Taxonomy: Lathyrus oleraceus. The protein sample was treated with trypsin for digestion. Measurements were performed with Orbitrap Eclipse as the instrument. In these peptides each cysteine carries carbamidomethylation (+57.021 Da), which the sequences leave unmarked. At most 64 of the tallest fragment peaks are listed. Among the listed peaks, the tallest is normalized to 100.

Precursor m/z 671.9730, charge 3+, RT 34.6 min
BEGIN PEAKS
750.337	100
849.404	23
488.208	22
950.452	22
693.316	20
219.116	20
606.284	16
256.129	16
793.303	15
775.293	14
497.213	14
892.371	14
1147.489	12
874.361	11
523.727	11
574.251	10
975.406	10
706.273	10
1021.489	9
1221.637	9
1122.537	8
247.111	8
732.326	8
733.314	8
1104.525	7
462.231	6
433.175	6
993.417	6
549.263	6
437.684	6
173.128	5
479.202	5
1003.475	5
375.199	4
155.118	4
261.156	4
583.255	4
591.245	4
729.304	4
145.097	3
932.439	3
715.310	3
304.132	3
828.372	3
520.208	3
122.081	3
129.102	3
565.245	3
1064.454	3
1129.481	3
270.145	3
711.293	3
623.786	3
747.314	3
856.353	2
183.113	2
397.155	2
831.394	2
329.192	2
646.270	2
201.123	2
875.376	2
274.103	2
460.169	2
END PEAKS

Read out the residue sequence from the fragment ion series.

A precursor at m/z 671.9730 with charge 3+ means a neutral mass of 2012.897 Da.

Reading the y ions from the C-terminus, with water plus a proton (19.018) as the start:
y2 261.156: +242.138 = a gap that fits E + L/I, or K + N (order open)
y3 375.199: +114.043 = N
y4 462.231: +87.032 = S
y5 549.263: +87.032 = S
y6 606.284: +57.021 = G
y7 693.316: +87.032 = S
y8 750.337: +57.021 = G
y9 849.404: +99.067 = V
y10 950.452: +101.048 = T
y11 1021.489: +71.037 = A
y12 1122.537: +101.048 = T
Delta mass, final y ion to intact peptide (MH+): 891.37 = a stretch that the mass alone does not identify

Start at 1.007 (a proton) and follow the b series from the N-terminus:
b2 247.111: +246.104 = a gap that fits M(+15.99) + V (order open)
b3 304.132: +57.021 = G
b4 433.175: +129.043 = E
b5 520.208: +87.033 = S
b6 591.245: +71.037 = A
b7 706.273: +115.028 = D
b8 793.303: +87.030 = S
b9 892.371: +99.068 = V
b10 993.417: +101.046 = T
b11 1064.454: +71.037 = A

What the steps support is (246.104 Da)GESADSVTATVGSGSSN(242.138 Da); they leave the rest open.

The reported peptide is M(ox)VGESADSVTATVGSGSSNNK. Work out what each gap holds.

246.104 = M(ox)V (calculated 246.104)
242.138 = NK (calculated 242.138)
Peptide mass: 2012.896 Da (calculated).

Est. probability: 99%
Marked peaks:
m/z 129.102: y1-H2O
m/z 173.128: internal VT-CO
m/z 183.113: b2-CH4SO
m/z 201.123: internal VT
m/z 219.116: a2
m/z 247.111: b2
m/z 261.156: y2
m/z 274.103: internal GES
m/z 304.132: b3
m/z 375.199: y3
m/z 433.175: b4
m/z 462.231: y4
m/z 520.208: b5
m/z 549.263: y5
m/z 591.245: b6
m/z 606.284: y6
m/z 693.316: y7
m/z 706.273: b7
m/z 729.304: b8-CH4SO
m/z 732.326: y8-H2O
m/z 733.314: y8-NH3
m/z 750.337: y8
m/z 775.293: b8-H2O
m/z 793.303: b8
m/z 828.372: b9-CH4SO
m/z 831.394: y9-H2O
m/z 849.404: y9
m/z 874.361: b9-H2O
m/z 892.371: b9
m/z 932.439: y10-H2O
m/z 950.452: y10
m/z 975.406: b10-H2O
m/z 993.417: b10
m/z 1003.475: y11-H2O
m/z 1021.489: y11
m/z 1064.454: b11
m/z 1104.525: y12-H2O
m/z 1122.537: y12
m/z 1147.489: b12-H2O